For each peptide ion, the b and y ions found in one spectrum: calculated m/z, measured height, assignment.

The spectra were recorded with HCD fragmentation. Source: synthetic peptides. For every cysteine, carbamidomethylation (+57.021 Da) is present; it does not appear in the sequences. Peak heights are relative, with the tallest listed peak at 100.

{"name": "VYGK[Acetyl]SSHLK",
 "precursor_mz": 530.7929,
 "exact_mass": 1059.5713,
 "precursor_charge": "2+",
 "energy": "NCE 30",
 "mz": [798.447, 481.259, 961.510, 571.320, 263.139, 147.113, 399.727, 914.473, 741.425, 260.197, 484.288, 371.216, 397.256, 490.266, 320.160, 801.389],
 "intensity": [100, 51, 22, 19, 17, 15, 14, 7, 6, 5, 4, 3, 3, 3, 2, 2],
 "label": ["y7", "y8 2+", "y8", "y5", "b2", "y1", "y7 2+", "b8", "y6", "y2", "y4", "y6 2+", "y3", "b4", "b3", "b7"]}

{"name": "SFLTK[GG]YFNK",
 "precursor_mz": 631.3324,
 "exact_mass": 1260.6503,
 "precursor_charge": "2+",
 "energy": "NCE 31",
 "mz": [914.473, 235.108, 1027.557, 571.287, 813.425, 261.156, 408.224, 514.282, 147.113, 348.192, 457.740, 449.239, 407.216, 587.816, 691.377, 854.441, 1001.509, 1174.625],
 "intensity": [100, 78, 73, 40, 40, 24, 21, 16, 11, 11, 7, 5, 3, 3, 3, 2, 2, 1],
 "label": ["y6", "b2", "y7", "y4", "y5", "y2", "y3", "y7 2+", "y1", "b3", "y6 2+", "b4", "y5 2+", "y8 2+", "b5", "b6", "b7", "y8"]}

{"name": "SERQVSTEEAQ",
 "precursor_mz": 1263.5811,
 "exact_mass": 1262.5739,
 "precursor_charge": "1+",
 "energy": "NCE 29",
 "mz": [1046.475, 1047.506, 917.432, 1117.512, 373.183, 501.242, 664.278, 600.310, 788.390, 891.405, 577.246, 687.342],
 "intensity": [100, 77, 60, 59, 30, 13, 12, 10, 6, 6, 5, 5],
 "label": ["b9", "y9", "b8", "b10", "b3", "b4", "y6", "b5", "b7", "y8", "y5", "b6"]}

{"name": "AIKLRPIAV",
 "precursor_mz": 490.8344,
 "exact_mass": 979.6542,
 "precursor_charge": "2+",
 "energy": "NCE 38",
 "mz": [796.540, 668.445, 555.361, 679.461, 118.086, 189.123, 398.774, 185.128, 399.260, 340.234, 582.409, 792.545, 909.624, 291.708, 426.307, 863.583, 396.776],
 "intensity": [100, 67, 15, 11, 9, 8, 8, 7, 7, 6, 5, 5, 4, 3, 3, 3, 2],
 "label": ["y7", "y6", "y5", "b6", "y1", "y2", "y7 2+", "b2", "y4", "b6 2+", "b5", "b7", "y8", "b5 2+", "b4", "b8", "b7 2+"]}

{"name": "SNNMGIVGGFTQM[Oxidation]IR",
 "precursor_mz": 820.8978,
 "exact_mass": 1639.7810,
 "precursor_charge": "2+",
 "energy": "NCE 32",
 "mz": [925.456, 1024.524, 202.082, 1194.630, 316.125, 868.435, 175.119, 447.166, 811.413, 504.187, 617.271, 1137.609, 664.345, 1325.670],
 "intensity": [100, 91, 45, 44, 34, 17, 16, 13, 13, 12, 10, 10, 9, 8],
 "label": ["y8", "y9", "b2", "y11", "b3", "y7", "y1", "b4", "y6", "b5", "b6", "y10", "y5", "y12"]}

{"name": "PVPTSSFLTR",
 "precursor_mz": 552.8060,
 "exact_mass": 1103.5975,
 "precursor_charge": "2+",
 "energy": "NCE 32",
 "mz": [908.484, 454.745, 710.383, 811.431, 197.128, 623.351, 175.119, 536.319, 389.251, 276.167, 504.280, 1007.552],
 "intensity": [100, 50, 27, 23, 22, 6, 3, 3, 2, 1, 1, 1],
 "label": ["y8", "y8 2+", "y6", "y7", "b2", "y5", "y1", "y4", "y3", "y2", "y9 2+", "y9"]}

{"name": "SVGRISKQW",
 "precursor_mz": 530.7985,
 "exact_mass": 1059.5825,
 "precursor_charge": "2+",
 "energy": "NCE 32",
 "mz": [728.441, 428.754, 874.489, 856.500, 205.097, 437.748, 600.346, 187.108, 400.230, 333.156, 513.314, 461.251, 364.724, 487.283, 548.283, 817.468],
 "intensity": [100, 68, 33, 29, 25, 17, 13, 11, 10, 9, 5, 3, 2, 2, 2, 2],
 "label": ["b7", "b8 2+", "y7", "b8", "y1", "y7 2+", "b6", "b2", "b4", "y2", "b5", "y3", "b7 2+", "y8 2+", "y4", "y6"]}

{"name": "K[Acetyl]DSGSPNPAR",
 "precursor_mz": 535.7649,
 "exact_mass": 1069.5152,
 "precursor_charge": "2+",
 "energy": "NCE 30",
 "mz": [785.390, 554.305, 286.140, 900.417, 698.358, 343.209, 641.337, 373.172, 517.225, 175.119, 457.252, 728.321, 430.193, 246.156],
 "intensity": [100, 67, 53, 39, 32, 23, 19, 16, 10, 8, 4, 4, 3, 2],
 "label": ["y8", "y5", "b2", "y9", "y7", "y3", "y6", "b3", "b5", "y1", "y4", "b7", "b4", "y2"]}

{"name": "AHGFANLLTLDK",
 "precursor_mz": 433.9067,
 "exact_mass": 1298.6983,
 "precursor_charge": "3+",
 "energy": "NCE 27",
 "mz": [476.271, 598.273, 589.356, 711.357, 262.140, 375.224, 484.230, 147.113, 209.103, 413.193, 702.440, 266.125, 299.640, 238.639, 295.181, 356.182, 242.619, 463.248, 824.441],
 "intensity": [100, 71, 44, 44, 41, 19, 16, 11, 11, 8, 6, 5, 4, 3, 3, 3, 1, 1, 1],
 "label": ["y4", "b6", "y5", "b7", "y2", "y3", "b5", "y1", "b2", "b4", "y6", "b3", "b6 2+", "y4 2+", "y5 2+", "b7 2+", "b5 2+", "b9 2+", "b8"]}

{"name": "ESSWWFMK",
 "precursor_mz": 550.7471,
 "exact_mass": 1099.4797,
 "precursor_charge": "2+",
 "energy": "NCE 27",
 "mz": [611.301, 425.222, 884.412, 278.153, 147.113, 797.380, 399.194, 971.444, 217.082, 442.710, 306.154],
 "intensity": [100, 58, 30, 29, 25, 24, 8, 7, 6, 5, 2],
 "label": ["y4", "y3", "y6", "y2", "y1", "y5", "y5 2+", "y7", "b2", "y6 2+", "y4 2+"]}

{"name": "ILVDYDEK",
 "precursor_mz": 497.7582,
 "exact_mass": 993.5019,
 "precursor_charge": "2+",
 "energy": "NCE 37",
 "mz": [276.155, 554.246, 227.175, 768.341, 391.182, 669.273, 147.113, 881.425],
 "intensity": [100, 75, 72, 72, 62, 58, 31, 25],
 "label": ["y2", "y4", "b2", "y6", "y3", "y5", "y1", "y7"]}